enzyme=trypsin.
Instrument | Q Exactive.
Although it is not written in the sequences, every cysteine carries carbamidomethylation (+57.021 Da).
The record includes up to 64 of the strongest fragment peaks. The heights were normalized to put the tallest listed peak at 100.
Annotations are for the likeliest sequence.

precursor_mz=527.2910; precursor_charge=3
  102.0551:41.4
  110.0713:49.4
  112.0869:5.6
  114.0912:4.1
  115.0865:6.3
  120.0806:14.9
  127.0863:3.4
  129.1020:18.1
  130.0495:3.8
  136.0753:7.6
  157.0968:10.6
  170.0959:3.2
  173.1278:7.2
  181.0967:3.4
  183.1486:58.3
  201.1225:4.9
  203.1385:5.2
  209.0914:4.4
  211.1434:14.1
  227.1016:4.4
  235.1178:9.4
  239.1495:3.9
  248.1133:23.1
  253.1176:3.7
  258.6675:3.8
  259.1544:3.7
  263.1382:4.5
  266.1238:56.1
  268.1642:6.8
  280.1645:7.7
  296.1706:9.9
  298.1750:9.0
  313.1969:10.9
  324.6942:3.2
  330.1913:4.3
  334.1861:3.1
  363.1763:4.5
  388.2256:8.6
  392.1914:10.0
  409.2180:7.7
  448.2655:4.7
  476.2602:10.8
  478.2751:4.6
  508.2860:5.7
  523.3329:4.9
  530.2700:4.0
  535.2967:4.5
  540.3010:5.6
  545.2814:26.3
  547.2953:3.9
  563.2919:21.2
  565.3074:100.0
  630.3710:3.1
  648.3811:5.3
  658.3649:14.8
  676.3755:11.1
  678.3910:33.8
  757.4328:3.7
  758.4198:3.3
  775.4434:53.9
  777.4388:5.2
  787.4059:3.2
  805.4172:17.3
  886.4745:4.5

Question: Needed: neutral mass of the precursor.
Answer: The neutral mass is 1578.851 Da, from (m/z − 1.00728) × 3.

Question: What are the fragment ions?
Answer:
  253.12 y2
  409.22 y3
  508.29 y4
  565.31 y5
  678.39 y6
  775.44 y7
  388.23 y7²⁺
  266.12 b3
  363.18 b4
  476.26 b5
  563.29 b6
  676.38 b7
  805.42 b8
  392.19 y3-NH3
  547.30 y5-H2O
  757.43 y7-H2O
  758.42 y7-NH3
  886.47 y8-H2O
  248.11 b3-H2O
  545.28 b6-H2O
  658.36 b7-H2O
  787.41 b8-H2O
  448.27 a5
  535.30 a6
  648.38 a7
  129.10 internal GV-CO
  157.10 internal GV
  173.13 internal LS-CO
  183.15 internal PL-CO
  201.12 internal LS
  209.09 internal EP-H2O
  211.14 internal PL
  227.10 internal EP
  235.12 internal HP
  268.16 internal PIG
  280.16 internal PLS-H2O
  298.18 internal PLS
  313.20 internal GVR
  523.33 internal PIGVR
  540.30 internal PLSIE
  102.06 imm(E)
  110.07 imm(H)
  112.09 imm(R-NH3)
  120.08 imm(F)

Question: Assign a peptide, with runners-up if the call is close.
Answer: {"GAHPLSIEPIGVRFS": "99%"}